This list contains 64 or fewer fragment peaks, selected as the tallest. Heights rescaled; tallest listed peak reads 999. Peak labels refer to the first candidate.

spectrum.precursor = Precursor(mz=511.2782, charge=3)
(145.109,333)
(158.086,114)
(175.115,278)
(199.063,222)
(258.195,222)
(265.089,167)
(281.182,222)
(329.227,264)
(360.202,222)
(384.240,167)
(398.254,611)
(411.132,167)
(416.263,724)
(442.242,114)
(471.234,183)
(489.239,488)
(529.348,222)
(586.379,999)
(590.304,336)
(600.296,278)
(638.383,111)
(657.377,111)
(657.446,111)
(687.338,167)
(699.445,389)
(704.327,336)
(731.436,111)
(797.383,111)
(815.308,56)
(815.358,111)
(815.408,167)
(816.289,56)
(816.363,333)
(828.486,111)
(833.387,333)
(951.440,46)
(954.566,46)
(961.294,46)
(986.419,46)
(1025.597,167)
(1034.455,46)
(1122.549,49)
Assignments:
y1 175.115
y3 360.202
y4 489.239
y5 590.304
y6 704.327
y7 833.387
b1 258.195
b2 329.227
b3 416.263
b4 529.348
b5 586.379
b6 699.445
b7 828.486
y1-NH3 158.086
y4-H2O 471.234
y7-H2O 815.358
y7-NH3 816.363
y9-NH3 986.419
b3-H2O 398.254
b9-H2O 1025.597
cleaved tag 145.109
Best hit: [iTRAQ4plex]-LASIGLENTEANR (confidence 99%)
Formula: C61[13C]3H110N19[15N]O23
Monoisotopic mass: 1530.8124 Da
Intensity explained: 73%
Bonds covered: 11 of 12
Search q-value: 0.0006
Stretches of unproven order: A11-N12

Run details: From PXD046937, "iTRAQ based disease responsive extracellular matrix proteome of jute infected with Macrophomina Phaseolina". The sample derives from Corchorus olitorius. Recorded for this sample: run type: fraction series; material: seedling extracellular matrix; extract: CaCl2-extracted cell wall proteins; itraq mix: uninfected control (114), Macrophomina phaseolina infected 24 h (115), 48 h (116), 96 h (117); fraction: SCX fraction 5. Digestion: trypsin. Instrument used: TripleTOF 6600.